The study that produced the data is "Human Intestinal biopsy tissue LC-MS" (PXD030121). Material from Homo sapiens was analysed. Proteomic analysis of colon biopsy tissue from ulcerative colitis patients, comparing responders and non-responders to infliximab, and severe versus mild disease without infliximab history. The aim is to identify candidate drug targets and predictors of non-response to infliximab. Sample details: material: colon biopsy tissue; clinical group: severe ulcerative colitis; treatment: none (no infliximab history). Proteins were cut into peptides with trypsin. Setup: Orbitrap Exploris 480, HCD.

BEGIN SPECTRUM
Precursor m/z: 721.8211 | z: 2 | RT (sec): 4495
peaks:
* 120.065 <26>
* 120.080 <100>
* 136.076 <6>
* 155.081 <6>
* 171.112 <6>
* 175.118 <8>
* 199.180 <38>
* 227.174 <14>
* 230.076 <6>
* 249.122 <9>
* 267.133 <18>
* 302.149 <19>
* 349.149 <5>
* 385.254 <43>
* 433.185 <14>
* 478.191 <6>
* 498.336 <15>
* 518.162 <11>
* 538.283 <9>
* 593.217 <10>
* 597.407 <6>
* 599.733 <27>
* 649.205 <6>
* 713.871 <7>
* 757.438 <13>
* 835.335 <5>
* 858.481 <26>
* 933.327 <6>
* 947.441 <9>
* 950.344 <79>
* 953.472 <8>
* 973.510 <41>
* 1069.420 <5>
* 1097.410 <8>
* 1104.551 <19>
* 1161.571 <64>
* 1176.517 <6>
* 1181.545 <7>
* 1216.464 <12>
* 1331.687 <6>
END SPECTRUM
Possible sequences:
* IIPGFMC[+57.0215]QGGDFT	likely, 80%
Observed mass: 1441.628 Da
Matched peaks:
* 120.07 = y1
* 267.13 = y2
* 1216.46 = y11
* 227.17 = b2
* 947.44 = b8
* 1176.52 = b11
* 249.12 = y2-H2O
* 478.19 = y5-H2O
* 199.18 = a2
* 230.08 = GGD internal
* 302.15 = PGF internal
* 433.19 = PGFM internal
* 593.22 = PGFMC[+57.0215] internal
* 120.08 = imm(F)